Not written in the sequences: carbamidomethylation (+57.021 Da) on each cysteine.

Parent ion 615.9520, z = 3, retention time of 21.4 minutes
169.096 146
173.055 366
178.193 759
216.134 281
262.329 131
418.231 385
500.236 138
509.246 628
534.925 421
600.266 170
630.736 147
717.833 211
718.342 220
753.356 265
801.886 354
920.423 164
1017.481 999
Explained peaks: 169.096 -> AP internal, 173.055 -> b2, 216.134 -> y2-H2O, 418.231 -> y4, 500.236 -> y11-H2O++, 509.246 -> y11++, 534.925 -> y17+++, 717.833 -> y15++, 753.356 -> y16++, 801.886 -> y17++, 920.423 -> y10, 1017.481 -> y11
ID: DGAPASDSKPGSSEAAPSSK - 90%
Protein's organism: Homo sapiens | Specificity: one end was not made by the enzyme | Stretches of unproven order: D1-G2, S6-K9, G11-A16, P17-K20

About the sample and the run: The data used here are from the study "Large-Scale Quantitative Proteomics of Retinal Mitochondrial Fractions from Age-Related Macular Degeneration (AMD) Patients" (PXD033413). The specimen is from Homo sapiens. Sample conditions: material: retinal pigment epithelium, organelle-enriched fraction; clinical group: early AMD (Minnesota Grading System stage 2). Enzyme used for proteolysis: trypsin. Analysis was carried out on Orbitrap Fusion Lumos.